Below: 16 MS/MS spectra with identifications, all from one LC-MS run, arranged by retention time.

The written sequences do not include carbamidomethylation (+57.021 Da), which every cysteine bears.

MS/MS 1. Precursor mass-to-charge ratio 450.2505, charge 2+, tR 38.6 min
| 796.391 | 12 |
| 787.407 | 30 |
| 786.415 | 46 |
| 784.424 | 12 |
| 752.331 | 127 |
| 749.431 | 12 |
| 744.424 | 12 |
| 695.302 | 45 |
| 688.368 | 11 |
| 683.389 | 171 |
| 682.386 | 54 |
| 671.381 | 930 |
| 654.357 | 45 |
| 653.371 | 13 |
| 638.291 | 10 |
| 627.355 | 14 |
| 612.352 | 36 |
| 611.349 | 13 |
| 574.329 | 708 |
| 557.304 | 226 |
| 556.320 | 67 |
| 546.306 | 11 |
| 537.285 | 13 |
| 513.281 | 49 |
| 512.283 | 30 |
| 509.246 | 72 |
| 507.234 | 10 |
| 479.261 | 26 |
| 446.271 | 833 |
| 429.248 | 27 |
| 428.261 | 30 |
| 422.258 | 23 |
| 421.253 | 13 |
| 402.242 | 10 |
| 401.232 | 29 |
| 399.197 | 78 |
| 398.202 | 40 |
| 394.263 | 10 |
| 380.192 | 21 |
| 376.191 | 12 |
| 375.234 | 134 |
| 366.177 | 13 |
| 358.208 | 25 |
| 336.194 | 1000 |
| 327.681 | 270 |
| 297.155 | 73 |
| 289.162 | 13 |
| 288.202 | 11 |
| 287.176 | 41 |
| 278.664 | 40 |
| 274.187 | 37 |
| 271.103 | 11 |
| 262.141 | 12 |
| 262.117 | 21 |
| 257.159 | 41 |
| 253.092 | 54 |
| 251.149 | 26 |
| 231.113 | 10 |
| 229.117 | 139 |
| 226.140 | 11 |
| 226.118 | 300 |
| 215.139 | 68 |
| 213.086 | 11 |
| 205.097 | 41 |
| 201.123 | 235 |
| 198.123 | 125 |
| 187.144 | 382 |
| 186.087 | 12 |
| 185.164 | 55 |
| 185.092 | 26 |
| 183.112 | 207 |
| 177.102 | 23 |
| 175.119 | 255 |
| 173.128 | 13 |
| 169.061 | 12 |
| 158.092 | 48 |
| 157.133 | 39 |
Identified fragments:
mz,ion
175.12,y1
274.19,y2
375.23,y3
446.27,y4
574.33,y5
671.38,y6
336.19,y6²⁺
786.42,y7
229.12,b2
158.09,y1-NH3
257.16,y2-NH3
358.21,y3-NH3
428.26,y4-H2O
429.25,y4-NH3
556.32,y5-H2O
557.30,y5-NH3
278.66,y5-H2O²⁺
653.37,y6-H2O
654.36,y6-NH3
327.68,y6-NH3²⁺
201.12,a2
185.09,int DP-CO
198.12,int PQ-CO
213.09,int DP
226.12,int PQ
297.16,int PQA
398.20,int PQAT
Ranked matches:
  LDPQATVR (prob. 0.99)
Mods: none | Monoisotopic mass: 898.4872 Da | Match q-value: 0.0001 | Organism: Pseudomonas aeruginosa
Probably mixed in: TIAVLHDK/2 at m/z 448.76, with b2 215.14, y2 262.14, y3 399.20, y4 512.28, y5 611.35, y6 682.39

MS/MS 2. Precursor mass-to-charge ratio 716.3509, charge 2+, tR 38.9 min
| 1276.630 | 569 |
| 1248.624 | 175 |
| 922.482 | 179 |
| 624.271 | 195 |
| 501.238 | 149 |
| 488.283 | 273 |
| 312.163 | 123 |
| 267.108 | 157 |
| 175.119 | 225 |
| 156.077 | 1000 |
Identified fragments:
mz,ion
156.08,y1
624.27,y7
501.24,b4
922.48,b9
1276.63,b13
267.11,y2-H2O
Ranked matches:
  RENTPPIGGPAGEH (prob. 0.90)
Mods: none | Monoisotopic mass: 1430.6902 Da | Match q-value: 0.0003 | Organism: Pseudomonas aeruginosa

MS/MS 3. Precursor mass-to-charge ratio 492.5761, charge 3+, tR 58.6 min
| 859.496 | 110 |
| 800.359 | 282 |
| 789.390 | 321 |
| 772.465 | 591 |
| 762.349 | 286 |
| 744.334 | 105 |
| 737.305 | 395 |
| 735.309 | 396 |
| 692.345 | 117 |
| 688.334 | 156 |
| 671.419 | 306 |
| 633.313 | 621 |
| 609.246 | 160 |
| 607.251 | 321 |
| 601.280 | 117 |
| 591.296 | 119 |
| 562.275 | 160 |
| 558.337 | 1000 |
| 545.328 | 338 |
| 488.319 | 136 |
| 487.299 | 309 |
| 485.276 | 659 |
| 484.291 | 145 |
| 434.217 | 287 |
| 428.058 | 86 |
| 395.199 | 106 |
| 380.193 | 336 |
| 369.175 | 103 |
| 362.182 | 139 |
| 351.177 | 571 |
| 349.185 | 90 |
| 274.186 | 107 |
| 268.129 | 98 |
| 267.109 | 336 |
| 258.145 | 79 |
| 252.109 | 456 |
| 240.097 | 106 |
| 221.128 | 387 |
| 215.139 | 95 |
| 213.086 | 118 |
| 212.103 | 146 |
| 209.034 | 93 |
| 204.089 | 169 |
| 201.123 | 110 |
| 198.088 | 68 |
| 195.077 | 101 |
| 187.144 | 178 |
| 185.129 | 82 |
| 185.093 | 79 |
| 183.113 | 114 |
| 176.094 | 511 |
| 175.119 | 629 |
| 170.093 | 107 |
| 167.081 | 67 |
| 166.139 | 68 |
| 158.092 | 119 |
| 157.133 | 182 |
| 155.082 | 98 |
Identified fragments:
mz,ion
175.12,y1
434.22,y3
562.28,y4
633.31,y5
762.35,y6
258.15,b2
601.28,b5
158.09,y1-NH3
Ranked matches:
  EKVDEIEAQQMR (prob. 0.99)
Mods: none | Monoisotopic mass: 1474.7086 Da | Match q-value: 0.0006 | Organism: Pseudomonas aeruginosa

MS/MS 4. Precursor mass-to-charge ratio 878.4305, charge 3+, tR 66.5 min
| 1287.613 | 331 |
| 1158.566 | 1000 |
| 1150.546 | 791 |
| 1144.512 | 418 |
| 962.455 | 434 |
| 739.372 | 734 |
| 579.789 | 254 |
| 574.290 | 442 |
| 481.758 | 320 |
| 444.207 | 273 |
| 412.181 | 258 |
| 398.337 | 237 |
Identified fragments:
mz,ion
574.29,y5
962.46,y9
1158.57,y11
579.79,y11²⁺
1287.61,y12
739.37,b7
1150.55,b11
412.18,int GEQP
Ranked matches:
  KPQAGEQPADQPVEPVSETAAAEQR (prob. 0.90)
Mods: none | Monoisotopic mass: 2632.2729 Da | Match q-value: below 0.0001 | Organism: Pseudomonas aeruginosa

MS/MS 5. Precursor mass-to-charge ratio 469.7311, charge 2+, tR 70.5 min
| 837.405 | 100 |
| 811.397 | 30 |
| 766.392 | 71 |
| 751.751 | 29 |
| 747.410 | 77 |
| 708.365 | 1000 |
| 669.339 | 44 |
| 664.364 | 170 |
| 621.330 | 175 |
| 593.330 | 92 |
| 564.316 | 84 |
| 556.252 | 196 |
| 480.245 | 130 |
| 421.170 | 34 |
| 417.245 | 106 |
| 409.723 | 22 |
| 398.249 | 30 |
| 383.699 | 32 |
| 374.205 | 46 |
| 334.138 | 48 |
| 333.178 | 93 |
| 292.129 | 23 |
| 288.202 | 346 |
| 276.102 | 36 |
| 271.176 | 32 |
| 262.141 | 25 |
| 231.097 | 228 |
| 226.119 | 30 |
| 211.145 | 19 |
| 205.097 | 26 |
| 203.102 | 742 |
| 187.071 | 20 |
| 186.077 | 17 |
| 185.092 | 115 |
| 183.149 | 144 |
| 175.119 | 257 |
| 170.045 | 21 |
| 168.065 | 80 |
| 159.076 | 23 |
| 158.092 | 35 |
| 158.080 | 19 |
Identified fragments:
mz,ion
175.12,y1
288.20,y2
417.25,y3
564.32,y4
621.33,y5
708.37,y6
837.41,y7
231.10,b2
158.09,y1-NH3
271.18,y2-NH3
203.10,a2
205.10,int GF
292.13,int SGF
334.14,int GFE
421.17,int ESGF
Ranked matches:
  TESGFELR (prob. 0.99)
Mods: none | Monoisotopic mass: 937.4505 Da | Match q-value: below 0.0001 | Organism: Pseudomonas aeruginosa
Probably mixed in: GAM(ox)ALFGEK/2 at m/z 470.23, with b3 276.10, y3 333.18, y4 480.25, y5 593.33, y6 664.36, y7 811.40

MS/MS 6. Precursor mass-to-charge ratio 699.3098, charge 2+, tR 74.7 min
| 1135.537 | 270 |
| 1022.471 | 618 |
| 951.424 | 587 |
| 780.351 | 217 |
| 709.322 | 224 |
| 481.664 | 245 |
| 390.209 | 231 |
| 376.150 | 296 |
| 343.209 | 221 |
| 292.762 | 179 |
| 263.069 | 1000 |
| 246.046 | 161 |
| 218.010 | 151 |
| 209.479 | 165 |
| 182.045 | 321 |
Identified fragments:
mz,ion
390.21,y4
709.32,y7
780.35,y8
951.42,y10
1022.47,y11
1135.54,y12
263.07,b2
376.15,b3
Ranked matches:
  DM(ox)LAGNAFGDAGSR (prob. 0.90)
Mods: oxidation on M2 | Monoisotopic mass: 1396.6041 Da | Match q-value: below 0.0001 | Organism: Pseudomonas aeruginosa

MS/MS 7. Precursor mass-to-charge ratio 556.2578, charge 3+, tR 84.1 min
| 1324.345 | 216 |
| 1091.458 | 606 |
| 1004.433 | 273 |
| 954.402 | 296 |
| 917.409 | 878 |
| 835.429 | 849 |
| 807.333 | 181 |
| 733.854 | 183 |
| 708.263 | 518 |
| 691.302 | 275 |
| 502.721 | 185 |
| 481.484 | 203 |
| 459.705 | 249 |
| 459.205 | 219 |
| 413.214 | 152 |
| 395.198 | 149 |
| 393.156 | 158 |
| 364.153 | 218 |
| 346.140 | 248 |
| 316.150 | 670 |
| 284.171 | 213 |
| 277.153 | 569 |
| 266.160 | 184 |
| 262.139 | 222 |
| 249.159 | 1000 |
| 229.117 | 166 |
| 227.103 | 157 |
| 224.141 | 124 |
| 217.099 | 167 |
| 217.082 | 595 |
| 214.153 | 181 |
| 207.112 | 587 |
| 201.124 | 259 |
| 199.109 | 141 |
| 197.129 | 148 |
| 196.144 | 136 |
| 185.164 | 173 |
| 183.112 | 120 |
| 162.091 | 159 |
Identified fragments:
mz,ion
284.17,y2
413.21,y3
207.11,y3²⁺
691.30,y5
917.41,y7
459.21,y7²⁺
1004.43,y8
502.72,y8²⁺
1091.46,y9
364.15,b3
266.16,y2-H2O
395.20,y3-H2O
217.10,b2-H2O
346.14,b3-H2O
316.15,int SEV
459.71,y7²⁺ iso1
Ranked matches:
  FSEVLSSPEYDEHK (prob. 0.99)
Mods: none | Monoisotopic mass: 1665.7522 Da | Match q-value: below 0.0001 | Organism: Pseudomonas aeruginosa

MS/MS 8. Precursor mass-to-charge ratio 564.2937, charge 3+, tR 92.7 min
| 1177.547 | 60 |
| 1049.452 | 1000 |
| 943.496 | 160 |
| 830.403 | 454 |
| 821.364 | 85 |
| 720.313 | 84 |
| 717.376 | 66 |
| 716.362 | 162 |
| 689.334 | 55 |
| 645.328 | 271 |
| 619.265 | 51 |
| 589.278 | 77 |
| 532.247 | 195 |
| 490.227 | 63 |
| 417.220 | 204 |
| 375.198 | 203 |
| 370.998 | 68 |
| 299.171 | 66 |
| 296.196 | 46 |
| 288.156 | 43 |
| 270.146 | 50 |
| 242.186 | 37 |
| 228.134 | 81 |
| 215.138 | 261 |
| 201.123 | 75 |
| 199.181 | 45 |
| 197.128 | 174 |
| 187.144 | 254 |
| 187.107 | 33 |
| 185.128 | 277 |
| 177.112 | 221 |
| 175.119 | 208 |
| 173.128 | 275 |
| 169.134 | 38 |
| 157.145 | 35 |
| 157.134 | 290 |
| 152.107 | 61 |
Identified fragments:
mz,ion
175.12,y1
375.20,y3
490.23,y4
619.27,y5
720.31,y6
821.36,y7
1049.45,y9
1177.55,y10
589.28,y10²⁺
689.33,y12²⁺
215.14,b2
197.13,b2-H2O
296.20,b3-H2O
187.14,a2
173.13,int TV-CO
187.11,int VS
201.12,int TV
242.19,int IK
270.15,int TVS-H2O
288.16,int TVS
Ranked matches:
  LTVSIKPMTTEDAER (prob. 0.99)
Mods: none | Monoisotopic mass: 1689.8607 Da | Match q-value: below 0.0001 | Organism: Pseudomonas aeruginosa
Probably mixed in: ALINALDNQR/2 at m/z 564.31, with b2 185.13, y3 417.22, y4 532.25, y5 645.33, y6 716.36, y7 830.40, y8 943.50

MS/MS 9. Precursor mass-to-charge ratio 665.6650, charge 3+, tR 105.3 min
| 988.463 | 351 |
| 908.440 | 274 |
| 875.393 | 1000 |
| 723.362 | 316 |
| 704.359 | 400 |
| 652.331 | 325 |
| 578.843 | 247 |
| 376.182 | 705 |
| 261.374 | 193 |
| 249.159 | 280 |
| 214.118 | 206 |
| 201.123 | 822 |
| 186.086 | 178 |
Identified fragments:
mz,ion
376.18,y3
652.33,y5
723.36,y6
908.44,y8
875.39,b8
988.46,b9
249.16,a2
186.09,int NA
214.12,int VN
Ranked matches:
  YLTHSSEGIVNAAYLNDK (prob. 0.90)
Mods: none | Monoisotopic mass: 1993.9745 Da | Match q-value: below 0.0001 | Organism: Pseudomonas aeruginosa

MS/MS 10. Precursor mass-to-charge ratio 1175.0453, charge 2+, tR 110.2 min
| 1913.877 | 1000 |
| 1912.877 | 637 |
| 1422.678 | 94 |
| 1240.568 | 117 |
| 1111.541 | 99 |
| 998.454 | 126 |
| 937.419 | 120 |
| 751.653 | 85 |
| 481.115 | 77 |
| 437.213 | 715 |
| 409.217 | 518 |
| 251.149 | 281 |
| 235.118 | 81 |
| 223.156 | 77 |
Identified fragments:
mz,ion
937.42,y8
1422.68,y13
1912.88,y17
437.21,b4
998.45,b9
1111.54,b10
1240.57,b11
409.22,a4
223.16,int IH-CO
235.12,int HP
251.15,int IH
1913.88,y17 iso1
Ranked matches:
  ADIHPTYEAIEATCSCGNVIK (prob. 0.90)
Mods: only the fixed ones | Monoisotopic mass: 2348.0777 Da | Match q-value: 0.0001 | Organism: Pseudomonas aeruginosa

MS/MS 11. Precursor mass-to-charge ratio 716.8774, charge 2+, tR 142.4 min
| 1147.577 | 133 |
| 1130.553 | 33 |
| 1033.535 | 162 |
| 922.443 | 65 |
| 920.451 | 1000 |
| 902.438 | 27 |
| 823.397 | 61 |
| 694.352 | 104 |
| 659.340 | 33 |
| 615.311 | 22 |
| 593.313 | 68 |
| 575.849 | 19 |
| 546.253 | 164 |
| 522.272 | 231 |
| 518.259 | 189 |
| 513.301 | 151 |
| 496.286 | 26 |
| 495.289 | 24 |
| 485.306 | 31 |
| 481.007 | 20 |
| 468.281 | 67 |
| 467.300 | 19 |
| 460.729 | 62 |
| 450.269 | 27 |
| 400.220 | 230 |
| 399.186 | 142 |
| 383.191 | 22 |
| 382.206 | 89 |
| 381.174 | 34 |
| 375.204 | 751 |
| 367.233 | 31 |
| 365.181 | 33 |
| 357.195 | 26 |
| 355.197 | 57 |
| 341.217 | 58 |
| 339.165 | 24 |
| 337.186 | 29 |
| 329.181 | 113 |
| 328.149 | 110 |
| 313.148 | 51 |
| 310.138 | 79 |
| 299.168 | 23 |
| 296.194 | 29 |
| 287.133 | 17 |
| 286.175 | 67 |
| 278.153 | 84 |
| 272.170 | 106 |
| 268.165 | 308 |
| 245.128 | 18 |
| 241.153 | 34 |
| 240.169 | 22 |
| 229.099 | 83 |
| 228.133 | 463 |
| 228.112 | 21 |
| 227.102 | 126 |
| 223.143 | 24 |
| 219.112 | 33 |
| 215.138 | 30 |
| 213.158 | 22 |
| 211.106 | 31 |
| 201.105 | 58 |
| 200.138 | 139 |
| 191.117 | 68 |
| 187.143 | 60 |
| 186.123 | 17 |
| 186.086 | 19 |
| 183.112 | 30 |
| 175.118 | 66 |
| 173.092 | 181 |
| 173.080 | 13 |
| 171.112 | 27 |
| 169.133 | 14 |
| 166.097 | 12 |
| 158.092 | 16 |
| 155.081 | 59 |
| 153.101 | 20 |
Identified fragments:
mz,ion
278.15,y2
375.20,y3
522.27,y4
593.31,y5
694.35,y6
823.40,y7
920.45,y8
460.73,y8²⁺
1033.54,y9
1147.58,y10
173.09,b2
286.18,b3
400.22,b4
513.30,b5
357.20,y3-H2O
339.17,y6-NH3²⁺
902.44,y8-H2O
1130.55,y10-NH3
155.08,b2-H2O
268.17,b3-H2O
382.21,b4-H2O
383.19,b4-NH3
495.29,b5-H2O
485.31,a5
187.14,int TL-CO
191.12,int AF-CO
200.14,int LN-CO
201.11,int PM-CO
215.14,int TL
219.11,int AF
227.10,int PE
228.13,int LN
229.10,int PM
245.13,int FP
310.14,int PET-H2O
328.15,int PET
329.18,int TLN
341.22,int LNL
399.19,int PETA
546.25,int PETAF
Ranked matches:
  ATLNLPETAFPMK (prob. 0.99)
Mods: none | Monoisotopic mass: 1431.7432 Da | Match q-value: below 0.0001 | Organism: Pseudomonas aeruginosa

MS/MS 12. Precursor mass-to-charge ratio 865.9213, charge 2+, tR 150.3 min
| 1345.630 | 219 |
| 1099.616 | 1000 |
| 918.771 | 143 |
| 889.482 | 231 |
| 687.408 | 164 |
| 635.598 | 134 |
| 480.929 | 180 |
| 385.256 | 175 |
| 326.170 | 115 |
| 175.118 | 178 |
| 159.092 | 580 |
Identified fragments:
mz,ion
175.12,y1
687.41,y6
889.48,y8
1099.62,y10
159.09,W immonium
Ranked matches:
  DEWSNPISDSALLQR (prob. 0.90)
Mods: none | Monoisotopic mass: 1729.8271 Da | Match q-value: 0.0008 | Organism: Pseudomonas aeruginosa

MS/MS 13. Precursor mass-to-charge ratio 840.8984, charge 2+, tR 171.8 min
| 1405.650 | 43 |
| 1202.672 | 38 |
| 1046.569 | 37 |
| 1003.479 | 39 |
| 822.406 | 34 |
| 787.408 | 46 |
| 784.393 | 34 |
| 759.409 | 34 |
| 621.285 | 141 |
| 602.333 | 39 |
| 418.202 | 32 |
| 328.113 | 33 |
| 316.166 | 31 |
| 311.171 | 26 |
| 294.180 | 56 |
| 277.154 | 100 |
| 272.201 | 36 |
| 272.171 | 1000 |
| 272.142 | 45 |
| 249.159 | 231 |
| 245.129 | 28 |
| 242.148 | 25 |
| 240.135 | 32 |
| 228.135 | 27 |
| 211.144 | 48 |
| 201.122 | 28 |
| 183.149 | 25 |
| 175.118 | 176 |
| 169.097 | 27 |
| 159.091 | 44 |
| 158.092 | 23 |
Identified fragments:
mz,ion
175.12,y1
272.17,y2
787.41,y6
1003.48,y8
277.15,b2
158.09,y1-NH3
249.16,a2
159.09,W immonium
Ranked matches:
  LYAGSWSEWITDPR (prob. 0.90)
Mods: none | Monoisotopic mass: 1679.7944 Da | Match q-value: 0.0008 | Organism: Pseudomonas aeruginosa

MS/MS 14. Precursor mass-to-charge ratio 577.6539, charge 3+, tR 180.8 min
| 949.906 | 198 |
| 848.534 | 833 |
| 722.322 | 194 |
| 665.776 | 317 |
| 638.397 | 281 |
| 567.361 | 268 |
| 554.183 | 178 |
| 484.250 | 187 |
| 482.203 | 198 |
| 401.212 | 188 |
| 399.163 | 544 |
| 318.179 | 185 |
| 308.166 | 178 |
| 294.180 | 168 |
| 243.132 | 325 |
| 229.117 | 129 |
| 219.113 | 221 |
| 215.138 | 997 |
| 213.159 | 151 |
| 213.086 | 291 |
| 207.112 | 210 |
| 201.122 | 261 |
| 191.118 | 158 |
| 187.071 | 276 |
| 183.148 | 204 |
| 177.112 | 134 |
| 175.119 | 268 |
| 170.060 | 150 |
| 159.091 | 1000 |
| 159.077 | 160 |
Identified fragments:
mz,ion
567.36,y5
638.40,y6
848.53,y8
243.13,b2
215.14,a2
213.09,int PD
399.16,int PDW
159.09,W immonium
Ranked matches:
  IEPDWLEPLAGHLIK (prob. 0.90)
Mods: none | Monoisotopic mass: 1729.9403 Da | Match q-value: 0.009 | Organism: Pseudomonas aeruginosa

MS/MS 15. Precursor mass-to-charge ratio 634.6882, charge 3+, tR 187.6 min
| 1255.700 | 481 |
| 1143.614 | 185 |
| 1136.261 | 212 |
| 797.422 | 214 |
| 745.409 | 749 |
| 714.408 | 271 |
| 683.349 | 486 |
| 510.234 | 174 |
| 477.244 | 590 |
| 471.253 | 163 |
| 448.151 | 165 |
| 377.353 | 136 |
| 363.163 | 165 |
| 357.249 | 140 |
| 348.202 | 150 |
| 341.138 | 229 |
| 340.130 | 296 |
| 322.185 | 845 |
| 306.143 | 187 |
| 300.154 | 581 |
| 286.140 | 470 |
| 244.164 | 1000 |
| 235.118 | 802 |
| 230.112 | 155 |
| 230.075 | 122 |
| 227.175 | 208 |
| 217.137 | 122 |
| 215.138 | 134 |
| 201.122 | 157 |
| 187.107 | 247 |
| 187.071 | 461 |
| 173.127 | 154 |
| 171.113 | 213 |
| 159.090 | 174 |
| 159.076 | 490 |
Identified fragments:
mz,ion
244.16,y2
357.25,y3
714.41,y6
1255.70,y10
745.41,y12²⁺
187.07,b2
300.15,b3
159.08,a2
348.20,int LPH
471.25,int LTQQ
477.24,int PHLE
159.09,W immonium
Ranked matches:
  ADLLPHLEWLTQQLPK (prob. 0.90)
Mods: none | Monoisotopic mass: 1901.0411 Da | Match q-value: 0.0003 | Organism: Pseudomonas aeruginosa

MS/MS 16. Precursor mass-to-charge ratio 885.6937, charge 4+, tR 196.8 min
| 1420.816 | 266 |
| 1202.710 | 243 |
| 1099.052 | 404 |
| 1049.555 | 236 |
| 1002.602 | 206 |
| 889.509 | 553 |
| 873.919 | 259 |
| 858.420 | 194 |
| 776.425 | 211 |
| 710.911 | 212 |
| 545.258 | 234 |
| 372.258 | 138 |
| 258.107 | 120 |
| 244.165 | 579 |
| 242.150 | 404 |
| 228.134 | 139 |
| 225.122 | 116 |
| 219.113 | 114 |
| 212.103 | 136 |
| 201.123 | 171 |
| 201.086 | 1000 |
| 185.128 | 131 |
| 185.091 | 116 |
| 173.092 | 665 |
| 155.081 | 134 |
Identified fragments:
mz,ion
244.17,y2
372.26,y3
776.43,y6
889.51,y7
1002.60,y8
1202.71,y10
1420.82,y12
710.91,y12²⁺
1099.05,y19²⁺
201.09,b2
858.42,b8
173.09,a2
185.13,int LA
201.12,int LS
219.11,int FA
228.13,int NL
242.15,int LQ
258.11,int EQ
Ranked matches:
  AELSTENLAQGQTTTEQTSEFASLLLQEFKPK (prob. 0.90)
Mods: none | Monoisotopic mass: 3538.7679 Da | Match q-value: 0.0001 | Organism: Pseudomonas aeruginosa

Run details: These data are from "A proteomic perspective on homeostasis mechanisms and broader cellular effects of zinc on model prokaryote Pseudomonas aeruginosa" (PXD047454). Organism(s): Pseudomonas aeruginosa PAO1. Sample details: material: cells; medium: M9 minimal medium; time: 16 h (mid-log phase). The digesting enzyme was trypsin. What were the spectra measured on? Q Exactive.